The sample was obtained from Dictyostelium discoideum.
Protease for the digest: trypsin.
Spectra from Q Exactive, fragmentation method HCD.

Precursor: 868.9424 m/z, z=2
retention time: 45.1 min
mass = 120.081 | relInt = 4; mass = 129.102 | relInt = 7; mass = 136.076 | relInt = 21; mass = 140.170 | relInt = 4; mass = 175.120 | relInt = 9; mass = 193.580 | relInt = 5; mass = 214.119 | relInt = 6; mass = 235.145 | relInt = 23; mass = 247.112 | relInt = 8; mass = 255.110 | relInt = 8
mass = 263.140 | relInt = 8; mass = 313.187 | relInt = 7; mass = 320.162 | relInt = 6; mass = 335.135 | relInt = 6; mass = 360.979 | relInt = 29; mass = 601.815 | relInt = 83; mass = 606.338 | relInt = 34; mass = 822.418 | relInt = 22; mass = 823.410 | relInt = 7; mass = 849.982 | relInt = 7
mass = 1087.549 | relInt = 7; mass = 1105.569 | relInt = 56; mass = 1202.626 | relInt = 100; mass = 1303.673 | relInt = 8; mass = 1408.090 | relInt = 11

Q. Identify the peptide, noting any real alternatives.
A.
* VYGNTPPSVTDFGVQR (prob. 99%)

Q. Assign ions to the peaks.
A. 120.081 is imm. F, 136.076 is imm. Y, 175.120 is y1, 235.145 is a2, 263.140 is b2, 320.162 is b3, 335.135 is YGN internal, 601.815 is y11^2, 606.338 is y5, 822.418 is y7, 1087.549 is y10-18, 1105.569 is y10, 1202.626 is y11, 1303.673 is y12

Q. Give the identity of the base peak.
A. The ion at m/z 1202.626 is y11, corresponding to the last 11 residues (PPSVTDFGVQR), charge 1+.